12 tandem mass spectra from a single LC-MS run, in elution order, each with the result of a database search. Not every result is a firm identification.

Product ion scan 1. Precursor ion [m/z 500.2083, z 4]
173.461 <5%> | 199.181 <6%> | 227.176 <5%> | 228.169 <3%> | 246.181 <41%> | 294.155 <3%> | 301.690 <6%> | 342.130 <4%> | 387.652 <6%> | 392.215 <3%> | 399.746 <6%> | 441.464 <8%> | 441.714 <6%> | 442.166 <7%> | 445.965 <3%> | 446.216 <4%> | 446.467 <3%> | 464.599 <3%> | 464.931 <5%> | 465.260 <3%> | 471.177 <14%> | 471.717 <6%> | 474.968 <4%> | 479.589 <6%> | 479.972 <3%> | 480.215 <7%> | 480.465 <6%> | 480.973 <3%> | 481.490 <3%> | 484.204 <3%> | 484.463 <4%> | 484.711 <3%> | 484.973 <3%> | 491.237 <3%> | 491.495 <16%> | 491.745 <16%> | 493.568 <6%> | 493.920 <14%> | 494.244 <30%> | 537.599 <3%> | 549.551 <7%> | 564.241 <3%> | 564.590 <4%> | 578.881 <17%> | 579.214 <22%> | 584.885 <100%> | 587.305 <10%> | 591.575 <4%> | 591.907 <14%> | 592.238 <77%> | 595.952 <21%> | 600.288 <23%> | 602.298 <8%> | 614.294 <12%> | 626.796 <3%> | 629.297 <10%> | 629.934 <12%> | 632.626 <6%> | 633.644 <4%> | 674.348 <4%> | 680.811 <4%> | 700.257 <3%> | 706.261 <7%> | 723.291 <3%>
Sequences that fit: not identified

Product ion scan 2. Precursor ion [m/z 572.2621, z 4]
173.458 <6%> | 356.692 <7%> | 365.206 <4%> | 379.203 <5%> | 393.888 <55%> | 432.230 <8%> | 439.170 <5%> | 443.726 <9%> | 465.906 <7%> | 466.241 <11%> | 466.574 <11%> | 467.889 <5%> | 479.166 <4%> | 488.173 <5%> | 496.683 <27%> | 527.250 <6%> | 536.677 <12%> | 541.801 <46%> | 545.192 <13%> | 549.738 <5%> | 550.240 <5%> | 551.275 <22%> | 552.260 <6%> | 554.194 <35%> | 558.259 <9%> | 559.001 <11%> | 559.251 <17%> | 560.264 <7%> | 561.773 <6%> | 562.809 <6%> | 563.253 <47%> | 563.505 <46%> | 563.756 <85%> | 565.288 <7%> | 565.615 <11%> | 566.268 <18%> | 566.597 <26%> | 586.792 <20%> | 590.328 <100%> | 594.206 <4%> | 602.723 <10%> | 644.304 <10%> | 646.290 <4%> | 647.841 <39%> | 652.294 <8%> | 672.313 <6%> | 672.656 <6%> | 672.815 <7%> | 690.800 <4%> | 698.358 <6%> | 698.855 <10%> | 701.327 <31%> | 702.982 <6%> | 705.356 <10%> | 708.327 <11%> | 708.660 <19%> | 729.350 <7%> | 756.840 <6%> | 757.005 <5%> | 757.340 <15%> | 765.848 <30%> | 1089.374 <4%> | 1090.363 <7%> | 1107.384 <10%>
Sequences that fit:
#1 W(+31.99)LHC(+57.02)M(+15.99)TDDPPTTNPPTARK: 35%
Peak identities:
393.888	y11^3
432.230	y12^3
439.170	b6^2
496.683	b7^2
541.801	y10^2
545.192	b8-H2O^2
554.194	b8^2
590.328	y11^2
602.723	b9^2
647.841	y12^2
652.294	y17^3
705.356	y13^2
1089.374	b8-H2O
1107.384	b8

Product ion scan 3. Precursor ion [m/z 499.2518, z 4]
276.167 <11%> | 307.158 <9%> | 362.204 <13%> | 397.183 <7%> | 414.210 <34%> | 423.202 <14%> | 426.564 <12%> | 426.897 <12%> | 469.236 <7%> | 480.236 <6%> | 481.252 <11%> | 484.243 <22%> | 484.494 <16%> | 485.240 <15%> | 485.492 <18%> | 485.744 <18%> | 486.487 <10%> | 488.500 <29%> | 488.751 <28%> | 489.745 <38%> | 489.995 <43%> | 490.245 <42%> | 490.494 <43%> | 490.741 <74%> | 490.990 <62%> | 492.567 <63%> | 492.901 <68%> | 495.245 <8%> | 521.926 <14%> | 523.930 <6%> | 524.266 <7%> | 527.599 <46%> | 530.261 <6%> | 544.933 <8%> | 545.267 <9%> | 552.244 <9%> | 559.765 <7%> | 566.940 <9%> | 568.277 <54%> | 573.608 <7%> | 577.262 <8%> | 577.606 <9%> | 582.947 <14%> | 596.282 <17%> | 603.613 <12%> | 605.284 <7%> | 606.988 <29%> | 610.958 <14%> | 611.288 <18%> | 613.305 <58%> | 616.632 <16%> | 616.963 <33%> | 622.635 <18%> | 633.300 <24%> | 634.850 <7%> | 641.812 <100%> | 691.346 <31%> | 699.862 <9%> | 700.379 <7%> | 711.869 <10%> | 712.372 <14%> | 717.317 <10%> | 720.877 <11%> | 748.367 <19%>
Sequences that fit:
#1 (+43.01)-RVDSTDRVYFVNHNTK: 75%
Peak identities:
307.158	y5^2
362.204	y3
397.183	b3-NH3
414.210	b3
426.564	y10^3
426.897	y10^3 isotope
481.252	y4-H2O
527.599	y13^3
544.933	b13^3
545.267	b13^3 isotope
559.765	b9-NH3^2
568.277	b9^2
582.947	b14^3
596.282	y5-NH3
613.305	y5
616.632	b15^3
616.963	b15^3 isotope
633.300	b10-NH3^2
641.812	b10^2
691.346	b11^2
712.372	y6
717.317	b6
748.367	b12^2

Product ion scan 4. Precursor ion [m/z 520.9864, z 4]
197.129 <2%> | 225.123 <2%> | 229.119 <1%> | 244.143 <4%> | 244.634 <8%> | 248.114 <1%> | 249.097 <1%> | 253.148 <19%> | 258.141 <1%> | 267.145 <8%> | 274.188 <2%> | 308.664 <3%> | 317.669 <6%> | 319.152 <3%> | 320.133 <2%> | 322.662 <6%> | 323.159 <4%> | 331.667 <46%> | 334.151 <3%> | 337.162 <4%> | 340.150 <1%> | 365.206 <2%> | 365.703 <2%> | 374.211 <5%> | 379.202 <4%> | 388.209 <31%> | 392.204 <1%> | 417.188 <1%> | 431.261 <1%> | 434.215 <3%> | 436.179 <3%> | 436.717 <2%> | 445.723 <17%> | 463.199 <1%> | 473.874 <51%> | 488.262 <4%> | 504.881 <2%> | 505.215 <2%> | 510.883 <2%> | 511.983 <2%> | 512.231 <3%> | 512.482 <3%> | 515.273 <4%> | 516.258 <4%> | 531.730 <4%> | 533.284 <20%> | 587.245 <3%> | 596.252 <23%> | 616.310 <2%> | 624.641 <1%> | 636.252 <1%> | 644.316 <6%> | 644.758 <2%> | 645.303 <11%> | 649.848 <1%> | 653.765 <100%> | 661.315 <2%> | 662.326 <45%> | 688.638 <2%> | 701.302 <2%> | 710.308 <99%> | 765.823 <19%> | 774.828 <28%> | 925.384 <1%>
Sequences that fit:
#1 (+43.01)-GRTGWFPADC(+57.02)VEEVQMR: 25%
Peak identities:
229.119	internal-VE
267.145	y4^2
322.662	y5-H2O^2
331.667	y5^2
334.151	internal-WF
417.188	y3-NH3
434.215	y3
436.717	y7-H2O^2
445.723	y7^2
515.273	y4-H2O
516.258	y4-NH3
533.284	y4
587.245	b10-H2O^2
596.252	b10^2
644.316	y5-H2O
645.303	y5-NH3
662.326	y5
701.302	b12-H2O^2
710.308	b12^2
765.823	b13-H2O^2
774.828	b13^2

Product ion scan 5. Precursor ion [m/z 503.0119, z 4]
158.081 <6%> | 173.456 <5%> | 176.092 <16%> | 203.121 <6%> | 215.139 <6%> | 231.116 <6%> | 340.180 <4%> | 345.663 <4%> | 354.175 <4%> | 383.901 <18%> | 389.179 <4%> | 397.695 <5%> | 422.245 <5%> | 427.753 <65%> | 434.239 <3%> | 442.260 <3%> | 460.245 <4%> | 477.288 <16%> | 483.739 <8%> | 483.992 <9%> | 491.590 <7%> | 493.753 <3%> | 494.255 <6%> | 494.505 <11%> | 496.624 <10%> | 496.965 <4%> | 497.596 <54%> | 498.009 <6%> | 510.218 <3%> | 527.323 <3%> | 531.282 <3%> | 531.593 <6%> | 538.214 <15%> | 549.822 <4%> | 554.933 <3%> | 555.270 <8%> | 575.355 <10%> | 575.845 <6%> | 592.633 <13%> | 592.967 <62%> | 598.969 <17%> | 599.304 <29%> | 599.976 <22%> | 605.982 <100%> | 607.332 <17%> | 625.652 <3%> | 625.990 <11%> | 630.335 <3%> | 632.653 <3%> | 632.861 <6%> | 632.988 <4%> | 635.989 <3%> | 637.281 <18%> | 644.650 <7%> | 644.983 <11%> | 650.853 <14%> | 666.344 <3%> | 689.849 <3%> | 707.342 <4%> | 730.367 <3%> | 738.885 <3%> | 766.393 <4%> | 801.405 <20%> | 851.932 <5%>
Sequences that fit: no peptide assigned

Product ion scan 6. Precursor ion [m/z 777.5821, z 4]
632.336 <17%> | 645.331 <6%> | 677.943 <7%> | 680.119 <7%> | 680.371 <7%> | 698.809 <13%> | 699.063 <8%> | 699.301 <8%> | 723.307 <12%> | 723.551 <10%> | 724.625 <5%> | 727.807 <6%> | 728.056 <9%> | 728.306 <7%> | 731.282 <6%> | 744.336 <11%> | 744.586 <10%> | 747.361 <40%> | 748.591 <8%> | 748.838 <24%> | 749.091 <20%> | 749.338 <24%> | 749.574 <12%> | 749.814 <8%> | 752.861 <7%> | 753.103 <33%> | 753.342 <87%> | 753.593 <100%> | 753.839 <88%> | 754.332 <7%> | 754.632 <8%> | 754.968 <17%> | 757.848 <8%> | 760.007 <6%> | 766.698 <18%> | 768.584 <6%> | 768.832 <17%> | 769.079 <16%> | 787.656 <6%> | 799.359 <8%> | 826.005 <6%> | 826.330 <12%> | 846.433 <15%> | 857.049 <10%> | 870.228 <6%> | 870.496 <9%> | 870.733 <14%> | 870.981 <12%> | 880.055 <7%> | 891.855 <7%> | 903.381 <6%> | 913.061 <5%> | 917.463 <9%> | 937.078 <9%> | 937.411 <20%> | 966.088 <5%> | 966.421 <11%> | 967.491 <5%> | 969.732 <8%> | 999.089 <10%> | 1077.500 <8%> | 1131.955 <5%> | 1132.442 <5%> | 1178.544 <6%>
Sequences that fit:
#1 ISTASGDGRHYC(+57.02)Y(+79.97)PHFTC(+57.02)AVDTENIR: 35%
#2 ISTASGDGRHY(+79.97)C(+57.02)YPHFTC(+57.02)AVDTENIR: 30%
#3 IS(+79.97)TASGDGRHYC(+57.02)YPHFTC(+57.02)AVDTENIR: 10%
#4 ISTAS(+79.97)GDGRHYC(+57.02)YPHFTC(+57.02)AVDTENIR: 5%
Protein match: Guanine nucleotide-binding protein G(s) subunit alpha isoforms XLas (Gnas, Q6R0H7)
Peak identities (best match):
632.336	y5
747.361	y6
754.632	b19^3
754.968	y17^3
787.656	b20^3
826.005	b21^3
846.433	y7
891.855	b15^2
917.463	y8
969.732	y24^3
1077.500	y9
1131.955	y17^2
1178.544	y10

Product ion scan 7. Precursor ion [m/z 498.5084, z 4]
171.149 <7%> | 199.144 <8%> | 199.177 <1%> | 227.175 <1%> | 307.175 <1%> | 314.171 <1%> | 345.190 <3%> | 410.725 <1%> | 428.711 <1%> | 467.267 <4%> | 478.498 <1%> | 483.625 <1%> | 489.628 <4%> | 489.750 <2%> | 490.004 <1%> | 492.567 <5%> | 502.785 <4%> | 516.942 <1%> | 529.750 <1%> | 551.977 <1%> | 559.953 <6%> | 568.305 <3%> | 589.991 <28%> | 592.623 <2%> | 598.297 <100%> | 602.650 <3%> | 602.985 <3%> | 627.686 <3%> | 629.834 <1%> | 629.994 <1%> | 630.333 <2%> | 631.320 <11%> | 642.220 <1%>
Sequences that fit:
#1 VVDEREQMAIS(+27.99)GGFIRR: 80%
Peak identities:
171.149	a2
199.144	b2
314.171	b3
410.725	y7^2
428.711	b7^2
467.267	y8^2
502.785	y9^2
516.942	y13^3
529.750	b9^2
559.953	y14^3
568.305	y10^2
598.297	y15^3
631.320	y16^3

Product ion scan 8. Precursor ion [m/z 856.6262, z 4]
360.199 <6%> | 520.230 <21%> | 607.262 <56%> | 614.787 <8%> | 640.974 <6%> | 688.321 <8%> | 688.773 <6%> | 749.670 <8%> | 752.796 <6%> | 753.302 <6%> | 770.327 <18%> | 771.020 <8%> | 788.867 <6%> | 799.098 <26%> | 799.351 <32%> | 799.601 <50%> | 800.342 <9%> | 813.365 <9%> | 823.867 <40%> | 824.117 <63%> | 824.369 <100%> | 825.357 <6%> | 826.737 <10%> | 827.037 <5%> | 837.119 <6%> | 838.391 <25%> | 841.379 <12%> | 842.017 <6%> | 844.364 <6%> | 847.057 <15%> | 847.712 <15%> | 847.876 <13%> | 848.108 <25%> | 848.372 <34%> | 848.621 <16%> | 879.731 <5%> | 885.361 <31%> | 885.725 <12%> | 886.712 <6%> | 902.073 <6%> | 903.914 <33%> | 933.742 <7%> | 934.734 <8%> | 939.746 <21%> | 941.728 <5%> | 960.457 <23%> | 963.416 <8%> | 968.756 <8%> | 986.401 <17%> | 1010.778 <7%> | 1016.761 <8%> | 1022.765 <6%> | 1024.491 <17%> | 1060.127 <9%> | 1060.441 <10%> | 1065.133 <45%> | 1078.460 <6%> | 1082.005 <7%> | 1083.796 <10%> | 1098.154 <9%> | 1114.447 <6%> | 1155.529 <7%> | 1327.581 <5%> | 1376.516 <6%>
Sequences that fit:
#1 RVSQGHN(+0.98)GDLYFSNVMLQDM(+15.99)QTDYSC(+57.02)NAR: 95%
Formula: C141H215N43O51S3
Theoretical neutral mass: 3422.4714 Da
Precursor error: +1.2 ppm
Bonds covered: 17 of 28
Protein match: Neurofascin (Nfasc, Q810U3)
Peak identities:
360.199	y3
520.230	y4
607.262	y5
614.787	b11^2
688.321	b12^2
688.773	y11^2
752.796	y12^2
753.302	y6-NH3
770.327	y6
788.867	b14^2
800.342	y13-H2O^2
813.365	b21^3
838.391	b15^2
847.057	b22^3
885.361	y7
903.914	b16^2
939.746	b24^3
960.457	b17^2
968.756	b25^3
986.401	y8
1024.491	b18^2
1060.127	b27^3
1082.005	b19^2
1083.796	b28^3
1114.447	y9
1155.529	b20^2
1327.581	b23^2
1376.516	y11

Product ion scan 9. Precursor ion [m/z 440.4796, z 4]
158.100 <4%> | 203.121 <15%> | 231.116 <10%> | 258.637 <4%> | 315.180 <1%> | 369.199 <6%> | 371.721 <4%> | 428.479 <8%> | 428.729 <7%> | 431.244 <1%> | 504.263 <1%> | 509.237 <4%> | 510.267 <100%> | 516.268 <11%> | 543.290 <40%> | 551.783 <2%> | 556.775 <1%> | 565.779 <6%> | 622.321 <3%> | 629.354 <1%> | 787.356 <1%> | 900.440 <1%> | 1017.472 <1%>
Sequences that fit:
#1 MVGDRLETDILFGHR: 90%
Formula: C76H123N23O23S
Theoretical neutral mass: 1757.8883 Da
Precursor error: +0.6 ppm
Bonds covered: 6 of 14
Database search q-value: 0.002
Peak identities:
203.121	a2
231.116	b2
258.637	y4^2
315.180	y5^2
369.199	y3
371.721	y6^2
509.237	b9^2
510.267	y13^3
516.268	y4
543.290	y14^3
556.775	b10-H2O^2
565.779	b10^2
622.321	b11^2
629.354	y5
1017.472	b9

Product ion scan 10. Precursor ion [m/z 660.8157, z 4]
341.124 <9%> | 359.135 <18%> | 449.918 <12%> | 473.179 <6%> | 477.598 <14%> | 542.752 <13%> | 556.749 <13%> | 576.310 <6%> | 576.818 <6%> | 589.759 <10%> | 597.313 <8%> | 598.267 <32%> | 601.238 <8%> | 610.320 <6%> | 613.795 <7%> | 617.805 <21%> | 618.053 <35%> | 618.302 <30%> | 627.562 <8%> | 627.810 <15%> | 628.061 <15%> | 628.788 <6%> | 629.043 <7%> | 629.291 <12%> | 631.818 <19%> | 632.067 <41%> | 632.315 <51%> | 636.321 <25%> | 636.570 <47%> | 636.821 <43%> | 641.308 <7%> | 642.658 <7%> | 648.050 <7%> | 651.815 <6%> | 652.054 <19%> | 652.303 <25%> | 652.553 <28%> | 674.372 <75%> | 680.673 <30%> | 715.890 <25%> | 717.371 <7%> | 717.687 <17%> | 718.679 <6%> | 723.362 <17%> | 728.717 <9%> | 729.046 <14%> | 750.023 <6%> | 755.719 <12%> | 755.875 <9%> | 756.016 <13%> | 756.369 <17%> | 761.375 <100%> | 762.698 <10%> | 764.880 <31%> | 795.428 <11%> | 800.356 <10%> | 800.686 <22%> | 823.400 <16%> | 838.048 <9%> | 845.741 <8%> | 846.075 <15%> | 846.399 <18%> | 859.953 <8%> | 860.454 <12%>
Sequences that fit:
#1 DGWNQNHFIT(+79.97)PVSTLERDRFK: 85%
Formula: C114H171N34O37P
Theoretical neutral mass: 2639.2282 Da
Precursor error: +2.1 ppm
Bonds covered: 8 of 20
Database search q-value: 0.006
Protein match: Plakophilin-4 (Pkp4, Q68FH0)
Peak identities:
341.124	b3-H2O
359.135	b3
449.918	y11^3
473.179	b4
556.749	b9^2
576.310	y9^2
598.267	b10-H3PO4^2
601.238	b5
617.805	y19^4
618.053	y19^4 isotope
618.302	y19^4 2nd isotope
636.321	prec-H3PO4^4
636.570	prec-H3PO4^4 isotope
636.821	prec-H3PO4^4 2nd isotope
642.658	y15^3
674.372	y11^2
680.673	y16^3
715.890	y12-H3PO4^2
723.362	y17^3
755.875	y12-H2O^2
756.369	y12-NH3^2
761.375	y18^3
764.880	y12^2
823.400	y19^3

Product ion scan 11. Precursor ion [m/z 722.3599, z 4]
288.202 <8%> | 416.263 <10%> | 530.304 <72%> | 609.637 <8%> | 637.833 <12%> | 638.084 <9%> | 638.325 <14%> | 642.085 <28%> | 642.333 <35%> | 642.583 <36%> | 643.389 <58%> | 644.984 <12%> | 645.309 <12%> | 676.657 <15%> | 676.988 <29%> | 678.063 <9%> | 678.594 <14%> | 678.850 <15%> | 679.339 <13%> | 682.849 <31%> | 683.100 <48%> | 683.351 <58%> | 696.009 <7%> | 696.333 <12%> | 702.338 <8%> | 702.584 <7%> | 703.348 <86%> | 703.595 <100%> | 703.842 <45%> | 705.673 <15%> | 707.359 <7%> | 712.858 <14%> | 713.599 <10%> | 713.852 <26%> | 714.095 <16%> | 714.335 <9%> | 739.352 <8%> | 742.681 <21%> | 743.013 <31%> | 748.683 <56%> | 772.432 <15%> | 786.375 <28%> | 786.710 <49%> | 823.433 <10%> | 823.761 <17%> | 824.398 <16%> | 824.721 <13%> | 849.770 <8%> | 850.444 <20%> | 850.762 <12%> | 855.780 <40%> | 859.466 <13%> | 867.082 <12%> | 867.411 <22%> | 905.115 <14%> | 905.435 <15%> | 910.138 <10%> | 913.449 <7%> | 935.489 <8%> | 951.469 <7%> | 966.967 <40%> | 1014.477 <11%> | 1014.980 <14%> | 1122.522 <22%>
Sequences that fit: unidentified

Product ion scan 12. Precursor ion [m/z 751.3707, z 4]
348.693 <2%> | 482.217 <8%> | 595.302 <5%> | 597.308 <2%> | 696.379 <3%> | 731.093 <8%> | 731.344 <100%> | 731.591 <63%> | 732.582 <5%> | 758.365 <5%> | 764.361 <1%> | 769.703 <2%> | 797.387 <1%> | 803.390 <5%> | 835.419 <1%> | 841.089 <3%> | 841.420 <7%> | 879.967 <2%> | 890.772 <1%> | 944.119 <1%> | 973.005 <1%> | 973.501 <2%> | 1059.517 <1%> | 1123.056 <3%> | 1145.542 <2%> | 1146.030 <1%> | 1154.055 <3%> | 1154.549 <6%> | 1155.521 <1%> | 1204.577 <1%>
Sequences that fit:
#1 RTPQNVPYQDLPHLVN(+0.98)ADGQYLFC(+57.02)R: 80%
Peak identities:
348.693	b6^2
482.217	y3
595.302	y4
597.308	b5
696.379	b6
758.365	y5
769.703	y19^3
797.387	y13^2
803.390	b21^3
841.089	b22^3
841.420	b22^3 isotope
879.967	b15^2
973.005	b17^2
973.501	b17^2 isotope
1123.056	b20^2
1145.542	y19-NH3^2
1154.055	y19^2
1154.549	y19^2 isotope
1204.577	b21^2

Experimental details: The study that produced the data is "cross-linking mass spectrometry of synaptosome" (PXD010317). The sample analysed here came from Mus musculus. Cross-linking mass spectrometry with the MS-cleavable cross-linker DSSO was used to map protein-protein interactions and complex architecture in synaptosome and microsome fractions from mouse hippocampus and cerebellum. Each preparation was fractionated by strong cation exchange and the later, higher-charged fractions were analysed by LC-MS. Sample details: run type: fraction series; strain: C57BL/6; material: hippocampus; extract: synaptosome fraction; treatment: DSSO cross-linking; fraction: SCX fraction 19. For digestion, trypsin was used. The mass spectrometer used was LTQ Orbitrap Elite, with CID as the fragmentation method.